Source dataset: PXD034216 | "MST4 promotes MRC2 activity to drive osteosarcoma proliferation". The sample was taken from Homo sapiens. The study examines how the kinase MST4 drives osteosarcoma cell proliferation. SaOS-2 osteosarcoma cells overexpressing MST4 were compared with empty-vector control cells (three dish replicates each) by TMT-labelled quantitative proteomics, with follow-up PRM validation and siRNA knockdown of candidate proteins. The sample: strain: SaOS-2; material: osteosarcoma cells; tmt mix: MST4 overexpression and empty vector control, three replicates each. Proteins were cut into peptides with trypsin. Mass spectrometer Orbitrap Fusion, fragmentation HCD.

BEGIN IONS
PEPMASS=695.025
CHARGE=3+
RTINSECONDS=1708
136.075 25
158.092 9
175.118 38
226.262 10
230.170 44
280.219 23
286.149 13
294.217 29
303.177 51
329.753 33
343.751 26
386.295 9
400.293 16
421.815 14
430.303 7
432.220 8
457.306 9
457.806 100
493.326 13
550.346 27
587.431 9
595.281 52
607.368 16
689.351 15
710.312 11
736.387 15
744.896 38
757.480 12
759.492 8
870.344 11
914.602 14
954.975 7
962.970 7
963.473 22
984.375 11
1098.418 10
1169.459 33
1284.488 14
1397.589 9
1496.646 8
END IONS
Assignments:
- 175.12: y1 +R
- 303.18: y2 +Q
- 432.22: y3 +E
- 595.28: y4 +Y
- 710.31: y5 +D
- 870.34: y6 +C(cam)
- 984.38: y7 +N
- 1098.42: y8 +N
- 1169.46: y9 +A
- 1284.49: y10 +D
- 1496.65: y12 +VL
- 587.43: b1 +(tmt)-K(tmt)
- 294.22: b1^2
- 343.75: b2^2 +V
- 400.29: b3^2 +L
- 914.60: b4 +D
- 457.81: b4^2
- 493.33: b5^2 +A
- 550.35: b6^2 +N
- 607.37: b7^2 +N
- 744.90: b9^2 +C(cam)D
- 954.98: b12^2 +YEQ
- 158.09: y1-17
- 286.15: y2-17
- 736.39: b9-17^2
- 689.35: p-17^3
- 136.08: immonium Y
- 230.17: cleaved tag
Plausible peptides: {"(tmt)-K(tmt)VLDANNC(cam)DYEQR": "99%"}
Protein match: MAP/microtubule affinity-regulating kinase 3 (MARK3, P27448); Precursor neutral mass: 2082.053 Da